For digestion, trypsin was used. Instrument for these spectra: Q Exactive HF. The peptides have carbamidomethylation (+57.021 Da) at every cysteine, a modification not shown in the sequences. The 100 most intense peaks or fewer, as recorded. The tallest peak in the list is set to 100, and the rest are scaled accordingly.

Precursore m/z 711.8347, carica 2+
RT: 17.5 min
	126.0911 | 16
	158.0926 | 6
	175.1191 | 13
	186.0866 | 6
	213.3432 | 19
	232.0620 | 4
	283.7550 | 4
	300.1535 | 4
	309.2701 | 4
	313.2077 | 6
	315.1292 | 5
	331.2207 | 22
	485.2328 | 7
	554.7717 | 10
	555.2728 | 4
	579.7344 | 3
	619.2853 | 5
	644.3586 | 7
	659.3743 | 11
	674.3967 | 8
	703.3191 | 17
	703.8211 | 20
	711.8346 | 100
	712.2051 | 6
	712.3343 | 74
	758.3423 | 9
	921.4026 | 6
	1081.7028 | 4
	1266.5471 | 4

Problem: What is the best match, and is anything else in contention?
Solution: NAEK[Acetyl]YAEEDRR - 99%

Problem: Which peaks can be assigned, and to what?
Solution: precursor^2 (711.8346), precursor^2 M+1 (712.3343), y2 (331.2207), precursor-NH3^2 M+1 (703.8211), precursor-NH3^2 (703.3191), Imm-K(ac)-NH3 (126.0911), y1 (175.1191), y8^2 (554.7717), y6-NH3 (758.3423), b4 (485.2328), y7-NH3 (921.4026), a2 (158.0926), y2-H2O (313.2077), b2 (186.0866), b3 (315.1292), y9^2 (619.2853), internal EK[Acetyl] (300.1535), y8^2 M+1 (555.2728)

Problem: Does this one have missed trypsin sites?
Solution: Missed cleavage count: 1; located after R10.

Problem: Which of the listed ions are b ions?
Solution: b2, b3 and b4.

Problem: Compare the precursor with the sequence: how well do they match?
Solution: A theoretical m/z of 711.8340 puts the error at +0.9 ppm.